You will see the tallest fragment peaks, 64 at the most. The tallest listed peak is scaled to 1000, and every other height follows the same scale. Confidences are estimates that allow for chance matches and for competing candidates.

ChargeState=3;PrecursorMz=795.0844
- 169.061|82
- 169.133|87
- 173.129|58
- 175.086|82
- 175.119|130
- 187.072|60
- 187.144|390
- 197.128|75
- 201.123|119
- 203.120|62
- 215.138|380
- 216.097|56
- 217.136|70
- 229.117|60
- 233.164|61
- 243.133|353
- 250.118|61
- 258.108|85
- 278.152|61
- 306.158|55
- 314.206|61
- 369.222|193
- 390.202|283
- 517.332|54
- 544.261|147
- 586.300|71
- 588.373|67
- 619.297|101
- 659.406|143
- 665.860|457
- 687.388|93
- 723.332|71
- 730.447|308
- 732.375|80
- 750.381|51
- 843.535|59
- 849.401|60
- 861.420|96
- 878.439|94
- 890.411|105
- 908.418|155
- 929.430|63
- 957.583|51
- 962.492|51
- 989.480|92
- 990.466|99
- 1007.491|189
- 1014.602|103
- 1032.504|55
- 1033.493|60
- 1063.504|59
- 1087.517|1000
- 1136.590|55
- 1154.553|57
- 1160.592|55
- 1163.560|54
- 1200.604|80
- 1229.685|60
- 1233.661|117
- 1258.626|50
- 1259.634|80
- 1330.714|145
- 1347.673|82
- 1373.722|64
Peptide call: EQASH(+57.02)LGGAVFSGAGNIAAATGLVK (40%) / (+57.02)-EQASHLGGAVFSGAGNIAAATGLVK (25%) / other (35%)
Observed mass: 2382.231 Da
Assigned peaks for the leading candidate: 216.10 (int. SGA) | 258.11 (b2) | 517.33 (y5) | 588.37 (y6) | 659.41 (y7) | 723.33 (b6) | 730.45 (y8) | 843.54 (y9) | 890.41 (b9-18) | 908.42 (b9) | 957.58 (y10) | 989.48 (b10-18) | 990.47 (b10-17) | 1007.49 (b10) | 1014.60 (y11) | 1154.55 (b11) | 1229.69 (y14)

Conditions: This sample is of Mus musculus origin. Proteins were digested with trypsin. Fragmentation: HCD; instrument: Q Exactive Plus.